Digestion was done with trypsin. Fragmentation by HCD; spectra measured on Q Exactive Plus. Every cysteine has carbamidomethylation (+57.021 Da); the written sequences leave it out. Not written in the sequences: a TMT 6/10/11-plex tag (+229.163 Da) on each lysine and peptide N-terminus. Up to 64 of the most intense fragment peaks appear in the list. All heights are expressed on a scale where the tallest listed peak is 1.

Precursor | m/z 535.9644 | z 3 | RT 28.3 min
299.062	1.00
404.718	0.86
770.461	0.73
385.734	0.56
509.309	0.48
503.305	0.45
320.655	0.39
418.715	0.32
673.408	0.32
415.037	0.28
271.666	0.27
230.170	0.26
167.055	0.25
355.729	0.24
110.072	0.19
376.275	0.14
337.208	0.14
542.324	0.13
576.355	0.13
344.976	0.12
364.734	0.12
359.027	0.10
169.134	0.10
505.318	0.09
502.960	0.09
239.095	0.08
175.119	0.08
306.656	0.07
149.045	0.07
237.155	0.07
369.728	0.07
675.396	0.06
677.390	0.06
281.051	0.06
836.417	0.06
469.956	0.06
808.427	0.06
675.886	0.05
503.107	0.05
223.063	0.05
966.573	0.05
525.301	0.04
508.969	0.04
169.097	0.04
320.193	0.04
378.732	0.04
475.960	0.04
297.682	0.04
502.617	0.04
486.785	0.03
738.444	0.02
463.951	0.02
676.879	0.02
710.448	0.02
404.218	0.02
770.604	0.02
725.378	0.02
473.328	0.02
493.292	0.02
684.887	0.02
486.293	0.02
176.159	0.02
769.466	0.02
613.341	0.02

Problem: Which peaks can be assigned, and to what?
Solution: 376.275 is y1 +K | 505.318 is y2 +E | 576.355 is y3 +A | 673.408 is y4 +P | 337.208 is y4(2+) | 770.461 is y5 +P | 385.734 is y5(2+) | 966.573 is y7 +PV | 237.155 is b2(2+) +SR | 320.655 is b3(2+) +S(+79.97) | 836.417 is b5 +PV | 418.715 is b5(2+) | 542.324 is b3-H3PO4 | 271.666 is b3-H3PO4(2+) | 320.193 is b4-H3PO4(2+) | 738.444 is b5-H3PO4 | 369.728 is b5-H3PO4(2+) | 808.427 is a5 | 503.305 is parent-H3PO4(3+) | 169.097 is int(PA) | 230.170 is tag ion

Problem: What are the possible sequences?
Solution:
* SRS(+79.97)PVPPAEK - very likely